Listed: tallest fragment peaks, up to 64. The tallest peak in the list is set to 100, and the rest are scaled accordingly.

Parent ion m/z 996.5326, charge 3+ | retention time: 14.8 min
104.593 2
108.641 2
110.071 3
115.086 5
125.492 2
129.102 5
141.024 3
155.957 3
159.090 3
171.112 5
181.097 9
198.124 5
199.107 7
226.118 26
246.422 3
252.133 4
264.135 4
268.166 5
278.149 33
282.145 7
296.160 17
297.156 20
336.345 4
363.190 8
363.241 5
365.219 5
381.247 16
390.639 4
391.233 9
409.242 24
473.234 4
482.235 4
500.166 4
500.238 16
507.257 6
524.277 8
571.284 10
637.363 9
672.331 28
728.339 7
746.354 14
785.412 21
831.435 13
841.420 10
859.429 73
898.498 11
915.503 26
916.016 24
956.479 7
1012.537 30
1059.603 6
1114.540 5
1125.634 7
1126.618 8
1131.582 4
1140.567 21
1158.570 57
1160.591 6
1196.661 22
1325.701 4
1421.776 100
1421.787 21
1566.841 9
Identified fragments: imm H (110.071) | y(1)-H2O+ (129.102) | imm W (159.090) | b(2)-H2O+ (198.124) | b(2)-NH3+ (199.107) | int. PQ (226.118) | int. TPP-H2O (278.149) | int. TPP (296.160) | int. PQA (297.156) | y(3)+ (363.190) | int. PPTI (409.242) | b(5)+ (473.234) | y(4)-H2O+ (482.235) | y(4)+ (500.238) | y(5)+ (571.284) | int. PQALNI (637.363) | y(6)+ (672.331) | b(7)-H2O+ (728.339) | b(7)+ (746.354) | y(7)+ (785.412) | a(8)+ (831.435) | b(8)-H2O+ (841.420) | b(8)+ (859.429) | y(8)+ (898.498) | y(17)++ (915.503) | b(9)+ (956.479) | y(9)+ (1012.537) | y(10)+ (1125.634) | b(11)-H2O+ (1140.567) | b(11)+ (1158.570) | y(11)+ (1196.661) | y(13)+ (1421.776) | b(15)+ (1566.841)
Top candidate: KSGAESWLPTTPPTIPQALNIITAHSEK, 99%
Precursor error: -0.1 ppm
Bonds covered: 15 of 27

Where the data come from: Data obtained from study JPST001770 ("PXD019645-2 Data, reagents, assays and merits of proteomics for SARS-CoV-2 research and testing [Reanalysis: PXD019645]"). Enzyme used for proteolysis: trypsin. Acquisition was done on Orbitrap Fusion Lumos.